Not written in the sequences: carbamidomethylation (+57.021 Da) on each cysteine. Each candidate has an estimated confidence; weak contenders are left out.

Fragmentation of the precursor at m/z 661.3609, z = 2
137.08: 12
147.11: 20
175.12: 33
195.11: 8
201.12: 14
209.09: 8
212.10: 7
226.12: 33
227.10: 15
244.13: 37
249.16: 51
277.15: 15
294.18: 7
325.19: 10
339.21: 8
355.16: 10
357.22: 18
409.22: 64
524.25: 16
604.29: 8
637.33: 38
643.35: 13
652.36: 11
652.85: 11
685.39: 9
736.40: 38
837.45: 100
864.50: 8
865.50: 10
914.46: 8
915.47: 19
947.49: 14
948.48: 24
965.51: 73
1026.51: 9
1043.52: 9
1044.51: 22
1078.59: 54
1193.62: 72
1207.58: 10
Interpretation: KDIQTVIDYAR
Probability: 99%
Calculated monoisotopic mass: 1320.7038 Da
Precursor error: +2.6 ppm
Intensity explained: 71%
Bonds covered: 9 of 10
Species: Bombyx mori
Measured neutral mass: 1320.707 Da
Interpreted peaks:
m/z 175.12: y1
m/z 201.12: TV internal
m/z 226.12: b2-H2O
m/z 227.10: b2-NH3
m/z 244.13: b2
m/z 339.21: b3-H2O
m/z 357.22: b3
m/z 409.22: y3
m/z 524.25: y4
m/z 637.33: y5
m/z 652.85: precursor-NH3++
m/z 685.39: b6
m/z 736.40: y6
m/z 837.45: y7
m/z 947.49: y8-H2O
m/z 948.48: y8-NH3
m/z 965.51: y8
m/z 1078.59: y9
m/z 1193.62: y10

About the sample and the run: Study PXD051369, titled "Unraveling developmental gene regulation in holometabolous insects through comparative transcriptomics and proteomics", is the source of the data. The specimen is from Bombyx mori. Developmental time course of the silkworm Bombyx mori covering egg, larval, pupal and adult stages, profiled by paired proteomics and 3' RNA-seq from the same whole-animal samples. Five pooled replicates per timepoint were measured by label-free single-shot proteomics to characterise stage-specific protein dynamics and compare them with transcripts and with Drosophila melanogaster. Experimental condition: material: whole animal; time: pupa, day 3 post-pupation; stage: pupa. Digestion: trypsin. The instrument in this experiment was Orbitrap Exploris 480; ions were fragmented by HCD.